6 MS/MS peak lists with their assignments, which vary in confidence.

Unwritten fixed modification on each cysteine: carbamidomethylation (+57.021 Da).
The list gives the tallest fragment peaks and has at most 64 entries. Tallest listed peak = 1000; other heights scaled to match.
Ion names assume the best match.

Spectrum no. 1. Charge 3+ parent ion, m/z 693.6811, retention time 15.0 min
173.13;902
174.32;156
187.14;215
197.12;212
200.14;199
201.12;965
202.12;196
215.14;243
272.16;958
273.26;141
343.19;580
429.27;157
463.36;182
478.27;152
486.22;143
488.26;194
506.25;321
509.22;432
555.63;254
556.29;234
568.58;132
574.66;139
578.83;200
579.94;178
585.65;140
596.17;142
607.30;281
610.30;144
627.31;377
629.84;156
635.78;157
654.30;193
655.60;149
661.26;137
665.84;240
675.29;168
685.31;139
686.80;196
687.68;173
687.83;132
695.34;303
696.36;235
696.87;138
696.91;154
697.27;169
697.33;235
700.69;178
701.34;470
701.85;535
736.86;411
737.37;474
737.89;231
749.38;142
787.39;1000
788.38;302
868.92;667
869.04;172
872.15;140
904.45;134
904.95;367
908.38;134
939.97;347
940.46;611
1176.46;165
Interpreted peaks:
173.13  a2
201.12  b2
272.16  b3
343.19  b4
478.27  a5
488.26  b5-18
506.25  b5
607.30  b6
665.84  y12^2
687.68  p-18^3
701.34  y13^2
701.85  y13^2 13C
736.86  y14^2
737.37  y14^2 13C
749.38  b8
787.39  y15^2
868.92  y16^2
904.45  y17^2
939.97  y18^2
940.46  y18^2 13C
Matches:
1. SLAAYTAACQASGAAVKPWR, probable
Modified residues: only the fixed ones
Formula: C91H143N27O27S
Calculated mass: 2078.0367 Da
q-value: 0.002

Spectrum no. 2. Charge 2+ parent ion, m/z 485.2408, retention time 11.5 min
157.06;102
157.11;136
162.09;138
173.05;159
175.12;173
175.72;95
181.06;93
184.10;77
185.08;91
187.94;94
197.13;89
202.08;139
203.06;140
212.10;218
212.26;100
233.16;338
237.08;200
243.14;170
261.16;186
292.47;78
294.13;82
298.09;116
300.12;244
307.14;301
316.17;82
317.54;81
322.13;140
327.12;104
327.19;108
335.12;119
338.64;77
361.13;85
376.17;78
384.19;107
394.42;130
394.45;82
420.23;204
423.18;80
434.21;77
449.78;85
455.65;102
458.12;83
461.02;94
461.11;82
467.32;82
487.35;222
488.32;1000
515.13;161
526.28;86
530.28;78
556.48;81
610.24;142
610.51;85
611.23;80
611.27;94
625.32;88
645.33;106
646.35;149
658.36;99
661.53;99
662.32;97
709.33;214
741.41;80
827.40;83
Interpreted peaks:
157.11  y1-18
175.12  y1
233.16  a2
243.14  b2-18
261.16  b2
610.24  y5
645.33  y6-64
709.33  y6
Matches:
1. IFVSSM[+15.9949]NR, probable
Modified residues: oxidation on M6
Formula: C41H68N12O13S
Calculated mass: 968.4750 Da
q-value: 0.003

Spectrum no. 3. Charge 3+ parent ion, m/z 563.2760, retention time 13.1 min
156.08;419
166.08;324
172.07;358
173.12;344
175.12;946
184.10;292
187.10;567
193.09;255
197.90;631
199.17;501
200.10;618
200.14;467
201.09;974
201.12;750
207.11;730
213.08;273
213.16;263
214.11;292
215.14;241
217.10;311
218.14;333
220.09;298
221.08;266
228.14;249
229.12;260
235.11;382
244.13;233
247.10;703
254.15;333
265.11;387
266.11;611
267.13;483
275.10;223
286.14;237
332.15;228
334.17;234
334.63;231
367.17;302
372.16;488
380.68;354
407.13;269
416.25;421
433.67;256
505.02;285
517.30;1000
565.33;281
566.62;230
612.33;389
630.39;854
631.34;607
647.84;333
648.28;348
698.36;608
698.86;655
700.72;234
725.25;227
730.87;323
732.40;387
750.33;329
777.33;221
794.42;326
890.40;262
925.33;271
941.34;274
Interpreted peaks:
175.12  y1
265.11  a2
275.10  b2-18
286.14  y2-17
367.17  int(TAGH)
416.25  y3
517.30  y4
612.33  y11^2
630.39  y5
647.84  y12^2
698.36  y13^2
698.86  y13^2 13C
941.34  b9-18
Matches:
1. EYTAGHQDGVLTLQR, confident
Modified residues: none
Formula: C72H114N22O25
Calculated mass: 1686.8325 Da
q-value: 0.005

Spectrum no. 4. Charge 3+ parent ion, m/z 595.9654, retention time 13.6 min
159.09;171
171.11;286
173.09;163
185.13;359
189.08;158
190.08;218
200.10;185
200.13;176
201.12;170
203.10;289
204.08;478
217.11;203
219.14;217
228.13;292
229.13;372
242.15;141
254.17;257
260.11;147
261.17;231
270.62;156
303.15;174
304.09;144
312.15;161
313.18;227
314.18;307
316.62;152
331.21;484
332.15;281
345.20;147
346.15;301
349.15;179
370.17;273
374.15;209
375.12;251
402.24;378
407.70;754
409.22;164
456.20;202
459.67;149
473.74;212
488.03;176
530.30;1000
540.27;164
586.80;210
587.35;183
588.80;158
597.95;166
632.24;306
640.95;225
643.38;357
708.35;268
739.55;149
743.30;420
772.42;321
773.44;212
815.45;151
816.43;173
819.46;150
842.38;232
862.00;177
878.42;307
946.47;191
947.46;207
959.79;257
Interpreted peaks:
201.12  b2
316.62  b5^2
587.35  y5
632.24  b5
815.45  y7
842.38  b7
Matches:
1. TVHM[+15.9949]M[+15.9949]PIEVEVQVNK, probable
Modified residues: oxidation on M4 and oxidation on M5
Formula: C76H128N20O25S2
Calculated mass: 1784.8801 Da
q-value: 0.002

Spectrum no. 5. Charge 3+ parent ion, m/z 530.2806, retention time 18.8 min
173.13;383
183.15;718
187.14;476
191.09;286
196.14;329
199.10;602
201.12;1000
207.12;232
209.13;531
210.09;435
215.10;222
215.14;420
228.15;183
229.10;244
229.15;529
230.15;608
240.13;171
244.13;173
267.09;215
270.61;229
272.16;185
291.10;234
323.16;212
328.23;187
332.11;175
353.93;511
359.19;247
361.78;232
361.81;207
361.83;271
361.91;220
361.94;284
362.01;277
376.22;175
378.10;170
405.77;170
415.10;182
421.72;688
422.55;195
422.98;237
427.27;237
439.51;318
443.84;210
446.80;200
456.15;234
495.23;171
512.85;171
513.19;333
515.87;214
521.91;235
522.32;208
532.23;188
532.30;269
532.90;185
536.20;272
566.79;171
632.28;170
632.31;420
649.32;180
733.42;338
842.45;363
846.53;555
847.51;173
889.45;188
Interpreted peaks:
215.10  y4-18^2
359.19  b4
421.72  y8^2
632.31  y6
842.45  y8
Matches:
1. GTSIFGLAPLNAQDGK, possible

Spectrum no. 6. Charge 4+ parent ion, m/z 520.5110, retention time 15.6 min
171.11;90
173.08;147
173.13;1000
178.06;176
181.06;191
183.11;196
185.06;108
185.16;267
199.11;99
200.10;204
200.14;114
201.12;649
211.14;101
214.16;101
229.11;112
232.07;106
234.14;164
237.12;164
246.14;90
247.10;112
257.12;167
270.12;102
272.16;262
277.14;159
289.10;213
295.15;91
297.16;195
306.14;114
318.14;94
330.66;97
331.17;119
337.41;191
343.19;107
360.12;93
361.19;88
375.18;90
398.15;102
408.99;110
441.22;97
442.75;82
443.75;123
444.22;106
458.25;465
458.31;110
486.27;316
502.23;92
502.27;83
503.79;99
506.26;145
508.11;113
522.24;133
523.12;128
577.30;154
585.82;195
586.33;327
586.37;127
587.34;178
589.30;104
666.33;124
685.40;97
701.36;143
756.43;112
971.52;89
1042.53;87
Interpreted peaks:
171.11  int(AV)
173.13  a2
183.11  b2-18
200.10  int(QA)
201.12  b2
232.07  int(AC)
272.16  b3
306.14  int(AAY)
343.19  b4
360.12  int(ACQ)
361.19  y2
441.22  y3-17
442.75  y8^2
444.22  y12^3
458.25  y3
486.27  y9^2
506.26  b5
577.30  y11-17^2
585.82  y11^2
586.33  y4
589.30  b6-18
685.40  y5
701.36  y13^2
756.43  y6
971.52  y9
1042.53  y10
Matches:
1. SLAAYTAACQASGAAVKPWR, confident
Modified residues: only the fixed ones
Formula: C91H143N27O27S
Calculated mass: 2078.0367 Da
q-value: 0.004

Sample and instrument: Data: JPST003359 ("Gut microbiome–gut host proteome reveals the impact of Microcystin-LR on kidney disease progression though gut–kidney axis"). Protease used: trypsin.